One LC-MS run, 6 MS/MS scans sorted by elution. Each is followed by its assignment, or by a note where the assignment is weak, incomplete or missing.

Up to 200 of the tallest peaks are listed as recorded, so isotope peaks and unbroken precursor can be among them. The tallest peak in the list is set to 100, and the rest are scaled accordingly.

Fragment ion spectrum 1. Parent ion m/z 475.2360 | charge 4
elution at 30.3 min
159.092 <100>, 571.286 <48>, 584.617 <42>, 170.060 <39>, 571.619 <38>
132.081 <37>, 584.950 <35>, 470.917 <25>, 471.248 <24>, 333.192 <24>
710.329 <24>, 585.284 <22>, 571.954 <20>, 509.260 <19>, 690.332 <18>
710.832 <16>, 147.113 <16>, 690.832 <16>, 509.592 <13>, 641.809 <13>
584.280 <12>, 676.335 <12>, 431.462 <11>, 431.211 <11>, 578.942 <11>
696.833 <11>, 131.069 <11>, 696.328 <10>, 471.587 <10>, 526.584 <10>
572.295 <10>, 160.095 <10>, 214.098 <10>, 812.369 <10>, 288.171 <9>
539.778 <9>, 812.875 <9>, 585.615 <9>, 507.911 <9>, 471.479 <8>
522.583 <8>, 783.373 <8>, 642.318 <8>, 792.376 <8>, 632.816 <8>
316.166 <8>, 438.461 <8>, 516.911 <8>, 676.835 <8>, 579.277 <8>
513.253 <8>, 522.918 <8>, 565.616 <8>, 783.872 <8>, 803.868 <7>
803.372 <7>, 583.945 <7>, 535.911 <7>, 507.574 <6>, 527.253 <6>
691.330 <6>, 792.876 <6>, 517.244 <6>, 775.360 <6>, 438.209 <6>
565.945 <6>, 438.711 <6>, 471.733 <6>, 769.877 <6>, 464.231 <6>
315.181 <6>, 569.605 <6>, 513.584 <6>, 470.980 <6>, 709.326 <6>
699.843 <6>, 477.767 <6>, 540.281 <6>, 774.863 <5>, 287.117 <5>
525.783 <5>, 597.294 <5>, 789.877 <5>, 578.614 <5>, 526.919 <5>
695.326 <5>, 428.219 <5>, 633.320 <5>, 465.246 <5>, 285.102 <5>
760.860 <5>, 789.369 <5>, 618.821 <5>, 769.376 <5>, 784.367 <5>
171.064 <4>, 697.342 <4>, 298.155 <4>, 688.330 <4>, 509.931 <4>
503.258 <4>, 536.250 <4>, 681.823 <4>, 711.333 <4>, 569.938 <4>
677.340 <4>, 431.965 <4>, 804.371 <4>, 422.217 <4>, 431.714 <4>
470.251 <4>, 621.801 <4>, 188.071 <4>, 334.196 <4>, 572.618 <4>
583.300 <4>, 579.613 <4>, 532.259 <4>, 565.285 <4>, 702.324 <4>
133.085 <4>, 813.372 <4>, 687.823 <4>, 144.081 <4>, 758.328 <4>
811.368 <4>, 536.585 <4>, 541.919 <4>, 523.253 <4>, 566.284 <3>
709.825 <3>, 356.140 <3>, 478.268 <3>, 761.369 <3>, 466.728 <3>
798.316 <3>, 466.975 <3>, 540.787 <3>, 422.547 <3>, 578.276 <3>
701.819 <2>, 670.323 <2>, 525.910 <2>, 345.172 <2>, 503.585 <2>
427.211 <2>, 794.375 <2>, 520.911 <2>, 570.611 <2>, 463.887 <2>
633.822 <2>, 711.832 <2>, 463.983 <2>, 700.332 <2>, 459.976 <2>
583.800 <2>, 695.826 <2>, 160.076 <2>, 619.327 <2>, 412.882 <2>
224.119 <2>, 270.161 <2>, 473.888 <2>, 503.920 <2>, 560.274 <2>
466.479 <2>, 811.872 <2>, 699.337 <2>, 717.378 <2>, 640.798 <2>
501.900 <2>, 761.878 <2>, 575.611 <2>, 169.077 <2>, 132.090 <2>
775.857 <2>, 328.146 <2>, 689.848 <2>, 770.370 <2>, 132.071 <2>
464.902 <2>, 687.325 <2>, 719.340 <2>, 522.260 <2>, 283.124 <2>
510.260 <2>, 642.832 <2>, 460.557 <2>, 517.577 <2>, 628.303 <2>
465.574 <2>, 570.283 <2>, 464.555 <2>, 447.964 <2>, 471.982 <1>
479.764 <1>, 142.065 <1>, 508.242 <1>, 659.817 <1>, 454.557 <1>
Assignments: 147.113 [y1] | 333.192 [y2] | 470.251 [y3] | 477.767 [y7 2+] | 470.917 [y11 3+] | 509.260 [y12 3+] | 571.286 [y13 3+] | 783.373 [b12 2+] | 522.583 [b12 3+] | 315.181 [y2-H2O] | 316.166 [y2-NH3] | 811.368 [b6-H2O] | 641.809 [b10-NH3 2+] | 774.863 [b12-NH3 2+] | 345.172 [a2] | 470.980 [precursor-NH3 4+] | 159.092 [immonium W] | 160.095 [immonium W 13C] | 334.196 [y2 13C] | 471.248 [y11 3+ 13C] | 478.268 [y7 2+ 13C] | 509.592 [y12 3+ 13C] | 509.931 [y12 3+ 13C2] | 510.260 [y12 3+ 13C3] | 522.918 [b12 3+ 13C] | 523.253 [b12 3+ 13C2] | 571.619 [y13 3+ 13C] | 571.954 [y13 3+ 13C2] | 775.360 [b12-NH3 2+ 13C] | 775.857 [b12-NH3 2+ 13C2] | 783.872 [b12 2+ 13C] | 784.367 [b12 2+ 13C2]
Peptide call: WWDGQRDRKAEHWK
Assignment confidence: 0.99
Matched intensity: 32%
Order taken from the database: G4-D7, R8-E11

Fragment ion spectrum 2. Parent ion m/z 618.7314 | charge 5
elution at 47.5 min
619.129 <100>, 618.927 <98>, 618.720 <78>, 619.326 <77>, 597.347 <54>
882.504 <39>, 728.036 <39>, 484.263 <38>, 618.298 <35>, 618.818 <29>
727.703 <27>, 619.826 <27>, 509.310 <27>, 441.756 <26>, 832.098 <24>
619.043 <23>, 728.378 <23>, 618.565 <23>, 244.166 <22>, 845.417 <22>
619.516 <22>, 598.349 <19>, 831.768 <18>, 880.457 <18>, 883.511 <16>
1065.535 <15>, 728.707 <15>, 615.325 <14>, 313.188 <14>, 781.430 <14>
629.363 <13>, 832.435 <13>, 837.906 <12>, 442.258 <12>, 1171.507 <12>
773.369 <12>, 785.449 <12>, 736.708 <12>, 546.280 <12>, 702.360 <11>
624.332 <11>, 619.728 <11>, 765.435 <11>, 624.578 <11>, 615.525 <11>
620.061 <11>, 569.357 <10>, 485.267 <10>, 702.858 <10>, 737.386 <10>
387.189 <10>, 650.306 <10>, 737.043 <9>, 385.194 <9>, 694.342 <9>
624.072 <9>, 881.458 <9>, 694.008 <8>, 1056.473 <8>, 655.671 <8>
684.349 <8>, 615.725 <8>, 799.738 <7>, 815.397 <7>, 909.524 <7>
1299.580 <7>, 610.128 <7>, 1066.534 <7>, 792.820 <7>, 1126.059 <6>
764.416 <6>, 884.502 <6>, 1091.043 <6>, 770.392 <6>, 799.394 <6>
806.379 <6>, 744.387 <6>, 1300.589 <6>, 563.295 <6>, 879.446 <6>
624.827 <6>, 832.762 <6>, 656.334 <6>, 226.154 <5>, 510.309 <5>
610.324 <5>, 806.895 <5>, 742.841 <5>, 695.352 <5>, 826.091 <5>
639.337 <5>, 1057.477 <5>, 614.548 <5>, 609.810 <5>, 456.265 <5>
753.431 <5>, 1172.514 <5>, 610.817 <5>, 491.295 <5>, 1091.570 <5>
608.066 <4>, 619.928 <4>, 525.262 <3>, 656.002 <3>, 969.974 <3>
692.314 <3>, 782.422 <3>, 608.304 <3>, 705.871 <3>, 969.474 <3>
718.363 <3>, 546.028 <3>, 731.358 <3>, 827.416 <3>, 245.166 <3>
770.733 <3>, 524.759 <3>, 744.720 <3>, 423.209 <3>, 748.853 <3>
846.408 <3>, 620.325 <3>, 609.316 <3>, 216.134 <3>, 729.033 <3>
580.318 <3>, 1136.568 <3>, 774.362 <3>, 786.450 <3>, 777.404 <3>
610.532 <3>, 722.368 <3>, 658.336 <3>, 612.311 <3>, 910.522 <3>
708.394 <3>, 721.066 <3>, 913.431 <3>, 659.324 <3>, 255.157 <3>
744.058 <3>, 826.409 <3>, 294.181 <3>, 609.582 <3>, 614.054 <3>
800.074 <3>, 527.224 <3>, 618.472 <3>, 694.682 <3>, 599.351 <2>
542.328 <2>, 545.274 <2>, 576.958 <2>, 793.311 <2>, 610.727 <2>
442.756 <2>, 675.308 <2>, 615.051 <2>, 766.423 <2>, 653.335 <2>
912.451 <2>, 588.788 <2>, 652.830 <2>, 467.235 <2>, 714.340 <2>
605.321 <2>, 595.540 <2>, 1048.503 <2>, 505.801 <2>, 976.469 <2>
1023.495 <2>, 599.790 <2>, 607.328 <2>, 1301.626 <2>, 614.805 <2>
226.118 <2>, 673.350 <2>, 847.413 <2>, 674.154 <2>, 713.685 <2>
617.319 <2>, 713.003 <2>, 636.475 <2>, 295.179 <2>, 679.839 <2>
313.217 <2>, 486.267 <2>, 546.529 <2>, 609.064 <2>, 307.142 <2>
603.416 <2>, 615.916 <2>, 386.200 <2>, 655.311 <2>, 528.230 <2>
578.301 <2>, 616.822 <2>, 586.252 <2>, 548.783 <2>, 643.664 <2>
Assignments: 244.166 [y2] | 542.328 [y5] | 629.363 [y6] | 785.449 [y8] | 882.504 [y9] | 441.756 [y9 2+] | 505.801 [y10 2+] | 1091.043 [y20 2+] | 727.703 [y20 3+] | 770.392 [y21 3+] | 831.768 [y23 3+] | 385.194 [b3] | 484.263 [b4] | 597.347 [b5] | 781.430 [b7] | 909.524 [b8] | 655.671 [b17 3+] | 694.008 [b18 3+] | 736.708 [b19 3+] | 226.154 [y2-H2O] | 612.311 [y12-NH3 2+] | 913.431 [y17-NH3 2+] | 467.235 [b4-NH3] | 580.318 [b5-NH3] | 456.265 [a4] | 753.431 [a7] | 615.325 [precursor-NH3 5+] | 216.134 [internal SK] | 295.179 [internal PSK-H2O] | 313.188 [internal PSK] | 386.200 [internal SGQL] | 245.166 [y2 13C] | 442.258 [y9 2+ 13C] | 442.756 [y9 2+ 13C2] | 485.267 [b4 13C] | 486.267 [b4 13C2] | 598.349 [b5 13C] | 599.351 [b5 13C2] | 615.525 [precursor-NH3 5+ 13C] | 615.725 [precursor-NH3 5+ 13C2] | 656.002 [b17 3+ 13C] | 656.334 [b17 3+ 13C2] | 694.342 [b18 3+ 13C] | 694.682 [b18 3+ 13C2] | 728.036 [y20 3+ 13C] | 737.043 [b19 3+ 13C] | 770.733 [y21 3+ 13C] | 786.450 [y8 13C] | 832.098 [y23 3+ 13C] | 832.435 [y23 3+ 13C2] | 832.762 [y23 3+ 13C3] | 883.511 [y9 13C] | 910.522 [b8 13C]
Peptide call: (+43.01)-RNAVLPSKPLQDREAMDDKPGVSGQLPK
Assignment confidence: 0.90
Matched intensity: 33%
Order taken from the database: R1-A3, P6-S7, P9-D17, G21-V22, G24-L26, P27-K28

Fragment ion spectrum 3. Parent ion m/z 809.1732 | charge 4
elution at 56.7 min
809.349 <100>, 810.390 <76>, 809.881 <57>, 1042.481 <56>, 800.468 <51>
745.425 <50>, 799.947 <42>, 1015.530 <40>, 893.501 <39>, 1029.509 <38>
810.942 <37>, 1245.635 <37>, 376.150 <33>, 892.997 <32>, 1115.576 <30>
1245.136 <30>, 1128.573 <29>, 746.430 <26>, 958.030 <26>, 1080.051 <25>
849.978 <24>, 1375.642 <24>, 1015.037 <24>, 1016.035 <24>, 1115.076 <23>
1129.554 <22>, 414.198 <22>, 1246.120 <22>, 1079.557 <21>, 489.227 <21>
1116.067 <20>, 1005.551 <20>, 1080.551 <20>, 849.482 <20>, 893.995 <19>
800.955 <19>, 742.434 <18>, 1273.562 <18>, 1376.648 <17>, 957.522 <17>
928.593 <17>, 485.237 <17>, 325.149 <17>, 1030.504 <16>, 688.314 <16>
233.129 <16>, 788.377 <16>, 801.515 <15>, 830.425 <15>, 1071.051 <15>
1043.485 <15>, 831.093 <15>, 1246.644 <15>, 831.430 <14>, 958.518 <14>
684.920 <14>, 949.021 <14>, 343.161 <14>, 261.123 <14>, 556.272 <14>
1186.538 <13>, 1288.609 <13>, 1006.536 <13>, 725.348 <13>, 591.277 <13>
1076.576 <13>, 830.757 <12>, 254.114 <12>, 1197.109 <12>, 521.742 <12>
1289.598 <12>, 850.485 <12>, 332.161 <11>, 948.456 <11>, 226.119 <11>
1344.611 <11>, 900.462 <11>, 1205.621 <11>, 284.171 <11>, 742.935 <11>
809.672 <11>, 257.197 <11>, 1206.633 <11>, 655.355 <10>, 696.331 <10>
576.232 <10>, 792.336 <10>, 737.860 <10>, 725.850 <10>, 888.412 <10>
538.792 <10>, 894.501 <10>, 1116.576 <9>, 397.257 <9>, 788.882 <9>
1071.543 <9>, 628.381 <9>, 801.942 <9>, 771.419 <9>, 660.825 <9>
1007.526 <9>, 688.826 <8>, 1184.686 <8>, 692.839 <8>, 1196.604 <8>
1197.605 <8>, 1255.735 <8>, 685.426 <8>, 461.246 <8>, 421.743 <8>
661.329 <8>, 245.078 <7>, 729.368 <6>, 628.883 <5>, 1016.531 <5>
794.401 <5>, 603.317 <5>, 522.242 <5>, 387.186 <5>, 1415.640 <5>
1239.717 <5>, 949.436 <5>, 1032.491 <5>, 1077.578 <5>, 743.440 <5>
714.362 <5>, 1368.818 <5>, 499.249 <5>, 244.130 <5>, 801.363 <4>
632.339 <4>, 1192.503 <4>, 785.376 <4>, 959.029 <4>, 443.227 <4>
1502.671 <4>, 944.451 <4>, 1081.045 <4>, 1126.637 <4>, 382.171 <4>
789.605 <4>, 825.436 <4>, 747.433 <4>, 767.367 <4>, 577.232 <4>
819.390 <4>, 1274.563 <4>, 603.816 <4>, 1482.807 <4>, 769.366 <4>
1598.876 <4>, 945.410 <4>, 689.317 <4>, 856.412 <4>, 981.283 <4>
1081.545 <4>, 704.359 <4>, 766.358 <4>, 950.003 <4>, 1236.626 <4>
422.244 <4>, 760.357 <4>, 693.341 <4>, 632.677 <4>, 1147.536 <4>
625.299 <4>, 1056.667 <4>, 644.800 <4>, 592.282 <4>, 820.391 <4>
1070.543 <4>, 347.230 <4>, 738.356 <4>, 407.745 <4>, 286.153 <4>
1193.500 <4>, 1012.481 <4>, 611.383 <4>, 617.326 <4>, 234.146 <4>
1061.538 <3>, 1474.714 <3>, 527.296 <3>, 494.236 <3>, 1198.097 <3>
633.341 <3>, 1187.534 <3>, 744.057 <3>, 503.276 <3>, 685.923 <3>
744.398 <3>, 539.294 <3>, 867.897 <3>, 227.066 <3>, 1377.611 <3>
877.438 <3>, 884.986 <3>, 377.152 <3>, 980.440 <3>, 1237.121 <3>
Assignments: 234.146 [y2] | 347.230 [y3] | 928.593 [y8] | 1255.735 [y11] | 628.381 [y11 2+] | 1368.818 [y12] | 684.920 [y12 2+] | 742.434 [y13 2+] | 1598.876 [y14] | 799.947 [y14 2+] | 849.482 [y15 2+] | 892.997 [y16 2+] | 957.522 [y17 2+] | 1015.037 [y18 2+] | 1079.557 [y19 2+] | 1115.076 [y20 2+] | 1196.604 [y21 2+] | 1245.136 [y22 2+] | 830.425 [y22 3+] | 257.197 [b2] | 632.339 [b5] | 745.425 [b6] | 421.743 [b7 2+] | 1005.551 [b8] | 503.276 [b8 2+] | 1076.576 [b9] | 538.792 [b9 2+] | 1205.621 [b10] | 603.317 [b10 2+] | 660.825 [b11 2+] | 725.348 [b12 2+] | 769.366 [b20 3+] | 1070.543 [y19-H2O 2+] | 1071.051 [y19-NH3 2+] | 1236.626 [y22-NH3 2+] | 760.357 [b13-NH3 2+] | 332.161 [internal PYA] | 376.150 [internal PDY] | 576.232 [internal PYAED] | 377.152 [internal PDY 13C] | 422.244 [b7 2+ 13C] | 539.294 [b9 2+ 13C] | 577.232 [internal PYAED 13C] | 603.816 [b10 2+ 13C] | 628.883 [y11 2+ 13C] | 633.341 [b5 13C] | 661.329 [b11 2+ 13C] | 685.426 [y12 2+ 13C] | 685.923 [y12 2+ 13C2] | 725.850 [b12 2+ 13C] | 742.935 [y13 2+ 13C] | 743.440 [y13 2+ 13C2] | 746.430 [b6 13C] | 747.433 [b6 13C2] | 830.757 [y22 3+ 13C] | 831.093 [y22 3+ 13C2] | 831.430 [y22 3+ 13C3] | 849.978 [y15 2+ 13C] | 850.485 [y15 2+ 13C2] | 893.501 [y16 2+ 13C] | 893.995 [y16 2+ 13C2] | 894.501 [y16 2+ 13C3] | 958.030 [y17 2+ 13C] | 1015.530 [y18 2+ 13C] | 1016.035 [y18 2+ 13C2] | 1016.531 [y18 2+ 13C3] | 1071.543 [y19-NH3 2+ 13C] | 1077.578 [b9 13C] | 1080.051 [y19 2+ 13C] | 1080.551 [y19 2+ 13C2] | 1081.045 [y19 2+ 13C3] | 1115.576 [y20 2+ 13C] | 1197.109 [y21 2+ 13C] | 1197.605 [y21 2+ 13C2] | 1198.097 [y21 2+ 13C3] | 1206.633 [b10 13C] | 1237.121 [y22-NH3 2+ 13C] | 1245.635 [y22 2+ 13C]
Peptide call: KKPDYLPYAEDESVDDLAQQKPRSILSK
Assignment confidence: 0.99
Matched intensity: 43%
Order taken from the database: P3-Y5, A18-Q20, K21-I25, S27-K28

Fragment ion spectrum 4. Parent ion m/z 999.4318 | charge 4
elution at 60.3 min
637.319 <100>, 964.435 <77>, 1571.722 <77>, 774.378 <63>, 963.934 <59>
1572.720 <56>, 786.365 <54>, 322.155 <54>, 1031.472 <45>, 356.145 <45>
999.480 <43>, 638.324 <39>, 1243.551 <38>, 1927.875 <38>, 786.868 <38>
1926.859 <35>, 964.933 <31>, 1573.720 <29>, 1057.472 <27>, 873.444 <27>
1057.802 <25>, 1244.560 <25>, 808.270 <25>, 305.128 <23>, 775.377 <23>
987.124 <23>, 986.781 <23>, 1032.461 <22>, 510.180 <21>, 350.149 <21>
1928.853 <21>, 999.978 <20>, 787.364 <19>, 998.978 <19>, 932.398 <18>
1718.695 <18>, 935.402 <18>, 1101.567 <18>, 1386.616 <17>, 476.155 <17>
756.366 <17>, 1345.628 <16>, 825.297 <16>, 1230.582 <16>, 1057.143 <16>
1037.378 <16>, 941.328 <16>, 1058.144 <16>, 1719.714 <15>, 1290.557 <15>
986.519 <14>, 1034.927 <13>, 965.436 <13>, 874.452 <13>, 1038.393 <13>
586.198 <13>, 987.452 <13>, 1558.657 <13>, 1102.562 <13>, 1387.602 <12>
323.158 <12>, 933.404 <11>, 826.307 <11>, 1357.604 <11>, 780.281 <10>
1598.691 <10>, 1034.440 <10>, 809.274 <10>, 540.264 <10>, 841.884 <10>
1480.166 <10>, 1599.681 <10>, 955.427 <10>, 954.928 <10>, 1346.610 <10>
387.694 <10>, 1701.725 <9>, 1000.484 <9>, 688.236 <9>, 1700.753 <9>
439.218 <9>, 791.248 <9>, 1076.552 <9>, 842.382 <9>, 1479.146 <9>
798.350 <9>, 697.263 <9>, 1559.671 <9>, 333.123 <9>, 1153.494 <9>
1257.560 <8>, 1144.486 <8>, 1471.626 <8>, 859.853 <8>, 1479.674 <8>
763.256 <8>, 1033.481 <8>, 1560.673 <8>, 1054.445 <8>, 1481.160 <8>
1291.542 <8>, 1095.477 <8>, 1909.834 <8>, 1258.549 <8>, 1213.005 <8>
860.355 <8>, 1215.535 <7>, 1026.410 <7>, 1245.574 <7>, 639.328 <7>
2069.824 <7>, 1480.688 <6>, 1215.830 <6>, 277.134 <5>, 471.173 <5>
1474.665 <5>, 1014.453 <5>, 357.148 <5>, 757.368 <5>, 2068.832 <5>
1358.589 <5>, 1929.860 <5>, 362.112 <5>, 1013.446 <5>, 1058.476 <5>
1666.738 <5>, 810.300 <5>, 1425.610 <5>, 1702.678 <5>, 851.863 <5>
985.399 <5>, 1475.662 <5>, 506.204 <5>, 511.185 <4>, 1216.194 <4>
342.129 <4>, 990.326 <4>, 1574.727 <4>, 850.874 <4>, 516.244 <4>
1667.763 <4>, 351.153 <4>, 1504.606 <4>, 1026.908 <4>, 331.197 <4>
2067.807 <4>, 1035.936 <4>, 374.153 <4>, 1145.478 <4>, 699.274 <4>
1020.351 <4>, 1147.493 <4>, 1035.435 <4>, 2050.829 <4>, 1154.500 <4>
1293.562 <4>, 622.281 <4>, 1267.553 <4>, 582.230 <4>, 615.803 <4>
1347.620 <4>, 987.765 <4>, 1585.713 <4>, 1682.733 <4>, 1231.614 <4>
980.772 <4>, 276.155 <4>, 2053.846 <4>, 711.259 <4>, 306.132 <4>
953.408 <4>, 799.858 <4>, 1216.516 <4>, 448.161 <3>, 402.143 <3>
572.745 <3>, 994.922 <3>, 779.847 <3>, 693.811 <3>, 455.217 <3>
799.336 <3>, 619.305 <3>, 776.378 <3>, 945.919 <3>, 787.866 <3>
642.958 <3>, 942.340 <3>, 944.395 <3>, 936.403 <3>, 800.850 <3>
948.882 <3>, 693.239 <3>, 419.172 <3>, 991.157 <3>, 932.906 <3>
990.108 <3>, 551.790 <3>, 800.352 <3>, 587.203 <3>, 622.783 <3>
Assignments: 276.155 [y2] | 439.218 [y3] | 540.264 [y4] | 637.319 [y5] | 774.378 [y6] | 387.694 [y6 2+] | 873.444 [y7] | 986.519 [y8] | 1101.567 [y9] | 1230.582 [y10] | 615.803 [y10 2+] | 1345.628 [y11] | 1474.665 [y12] | 1571.722 [y13] | 786.365 [y13 2+] | 1700.753 [y14] | 850.874 [y14 2+] | 1926.859 [y16] | 963.934 [y16 2+] | 642.958 [y16 3+] | 1479.146 [y24 2+] | 1057.143 [y26 3+] | 1215.535 [y30 3+] | 350.149 [b2] | 510.180 [b3] | 711.259 [b5] | 825.297 [b6] | 1037.378 [b8] | 1034.440 [b16 2+] | 1504.606 [b24 2+] | 619.305 [y5-H2O] | 756.366 [y6-H2O] | 1682.733 [y14-H2O] | 841.884 [y14-H2O 2+] | 1909.834 [y16-NH3] | 954.928 [y16-H2O 2+] | 1357.604 [y22-H2O 2+] | 693.239 [b5-H2O] | 808.270 [b6-NH3] | 1020.351 [b8-NH3] | 2050.829 [b16-NH3] | 1718.695 [b28-H2O 2+] | 322.155 [a2] | 994.922 [precursor-NH3 4+] | 342.129 [internal PED] | 356.145 [internal PEE] | 362.112 [internal C(+57.02)SN] | 471.173 [internal EPED] | 476.155 [internal C(+57.02)SNN] | 586.198 [internal PEDED] | 697.263 [internal PEEPED] | 323.158 [a2 13C] | 351.153 [b2 13C] | 357.148 [internal PEE 13C] | 511.185 [b3 13C] | 587.203 [internal PEDED 13C] | 638.324 [y5 13C] | 639.328 [y5 13C2] | 757.368 [y6-H2O 13C] | 775.377 [y6 13C] | 776.378 [y6 13C2] | 786.868 [y13 2+ 13C] | 787.364 [y13 2+ 13C2] | 787.866 [y13 2+ 13C3] | 809.274 [b6-NH3 13C] | 826.307 [b6 13C] | 842.382 [y14-H2O 2+ 13C] | 874.452 [y7 13C] | 955.427 [y16-H2O 2+ 13C] | 964.435 [y16 2+ 13C] | 964.933 [y16 2+ 13C2] | 965.436 [y16 2+ 13C3] | 1057.472 [y26 3+ 13C] | 1057.802 [y26 3+ 13C2] | 1058.144 [y26 3+ 13C3] | 1102.562 [y9 13C] | 1475.662 [y12 13C] | 1572.720 [y13 13C] | 1573.720 [y13 13C2] | 1574.727 [y13 13C3] | 1927.875 [y16 13C]
Peptide call: WYC(+57.02)SNNPDPQFRNC(+57.02)EVPEEPEDEDLVHPTYEK picked at isotope +1
Assignment confidence: 0.75
Other candidates: WYC(+57.02)SNNPDPQFRN(+0.98)C(+57.02)EVPEEPEDEDLVHPTYEK, probability 0.10; other, probability 0.15

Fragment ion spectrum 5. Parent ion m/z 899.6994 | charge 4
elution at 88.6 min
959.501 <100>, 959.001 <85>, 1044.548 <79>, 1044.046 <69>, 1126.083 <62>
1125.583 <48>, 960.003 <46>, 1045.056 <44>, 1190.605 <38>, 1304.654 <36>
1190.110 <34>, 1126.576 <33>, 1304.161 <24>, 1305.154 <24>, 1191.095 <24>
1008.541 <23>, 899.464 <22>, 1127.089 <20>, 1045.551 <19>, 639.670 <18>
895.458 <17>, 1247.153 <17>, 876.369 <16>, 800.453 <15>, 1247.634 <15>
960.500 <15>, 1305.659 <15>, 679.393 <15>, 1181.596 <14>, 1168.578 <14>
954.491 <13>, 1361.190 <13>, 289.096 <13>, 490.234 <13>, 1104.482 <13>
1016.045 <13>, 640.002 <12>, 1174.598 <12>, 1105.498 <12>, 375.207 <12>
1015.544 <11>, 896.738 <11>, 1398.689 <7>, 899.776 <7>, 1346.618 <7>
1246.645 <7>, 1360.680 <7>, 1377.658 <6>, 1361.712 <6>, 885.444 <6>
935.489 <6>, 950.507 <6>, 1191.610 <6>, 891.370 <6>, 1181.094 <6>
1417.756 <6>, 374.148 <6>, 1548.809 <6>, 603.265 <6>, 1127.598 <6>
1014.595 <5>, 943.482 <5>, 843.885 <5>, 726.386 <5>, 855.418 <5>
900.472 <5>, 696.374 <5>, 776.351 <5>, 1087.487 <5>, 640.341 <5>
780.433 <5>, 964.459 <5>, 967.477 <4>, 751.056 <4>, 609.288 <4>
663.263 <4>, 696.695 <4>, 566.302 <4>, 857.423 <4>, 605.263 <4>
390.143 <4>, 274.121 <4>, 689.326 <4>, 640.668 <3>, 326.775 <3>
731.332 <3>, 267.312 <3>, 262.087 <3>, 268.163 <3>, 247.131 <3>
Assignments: 375.207 [y3] | 490.234 [y4] | 605.263 [y5] | 959.001 [y17 2+] | 639.670 [y17 3+] | 1015.544 [y18 2+] | 1044.046 [y19 2+] | 696.374 [y19 3+] | 1125.583 [y20 2+] | 1190.110 [y21 2+] | 1246.645 [y22 2+] | 1304.161 [y23 2+] | 374.148 [b3] | 603.265 [b5] | 876.369 [b7] | 1104.482 [b9] | 1346.618 [b11] | 1181.094 [y21-H2O 2+] | 1181.596 [y21-NH3 2+] | 262.087 [internal TC(+57.02)] | 274.121 [internal C(+57.02)L] | 289.096 [internal C(+57.02)Q] | 390.143 [internal C(+57.02)QT] | 640.002 [y17 3+ 13C] | 640.341 [y17 3+ 13C2] | 959.501 [y17 2+ 13C] | 960.003 [y17 2+ 13C2] | 960.500 [y17 2+ 13C3] | 1016.045 [y18 2+ 13C] | 1044.548 [y19 2+ 13C] | 1045.056 [y19 2+ 13C2] | 1045.551 [y19 2+ 13C3] | 1126.083 [y20 2+ 13C] | 1126.576 [y20 2+ 13C2] | 1190.605 [y21 2+ 13C] | 1247.153 [y22 2+ 13C] | 1304.654 [y23 2+ 13C] | 1305.154 [y23 2+ 13C2] | 1305.659 [y23 2+ 13C3]
Peptide call: NVC(+57.02)QTC(+57.02)LLDLEYGLPIQVRDAGLSFKDDMPK
Assignment confidence: 0.90
Matched intensity: 70%
Order taken from the database: N1-C3, Q4-T5, C6-L7, P15-K26, M29-K31

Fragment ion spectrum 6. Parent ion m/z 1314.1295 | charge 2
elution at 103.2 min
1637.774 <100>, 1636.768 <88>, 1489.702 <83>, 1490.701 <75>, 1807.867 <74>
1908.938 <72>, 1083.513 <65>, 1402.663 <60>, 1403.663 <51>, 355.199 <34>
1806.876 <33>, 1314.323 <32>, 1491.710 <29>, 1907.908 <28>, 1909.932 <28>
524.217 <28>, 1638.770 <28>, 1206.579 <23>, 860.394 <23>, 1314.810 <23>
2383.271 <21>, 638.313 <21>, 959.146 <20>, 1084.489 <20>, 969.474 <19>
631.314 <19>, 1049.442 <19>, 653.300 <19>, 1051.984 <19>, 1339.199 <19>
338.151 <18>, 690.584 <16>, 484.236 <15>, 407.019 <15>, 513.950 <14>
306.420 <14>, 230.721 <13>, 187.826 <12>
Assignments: 638.313 [y5] | 969.474 [y8] | 1083.513 [y9] | 1402.663 [y12] | 1489.702 [y13] | 1636.768 [y14] | 1806.876 [y16] | 1907.908 [y17] | 338.151 [b2] | 524.217 [b4] | 860.394 [b8-H2O] | 355.199 [internal GPVT] | 1403.663 [y12 13C] | 1490.701 [y13 13C] | 1491.710 [y13 13C2] | 1637.774 [y14 13C] | 1638.770 [y14 13C2]
Peptide call: (+43.01)-FFEGPVTGIFSGYVNSMLQEYAK
Assignment confidence: 0.90
Matched intensity: 61%
Order taken from the database: F1-F2, E3-G4, P5-V6, G8-I9, G12-V14, S16-L18, Q19-K23

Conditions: The analysed material came from Homo sapiens. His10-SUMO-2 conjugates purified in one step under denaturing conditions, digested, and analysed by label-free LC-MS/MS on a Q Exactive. The sample: strain: U2OS; treatment: hydroxyurea; time: 2 h; extract: His10-SUMO-2 conjugate purification (denaturing). Protease for the digest: trypsin. Acquired with HCD fragmentation.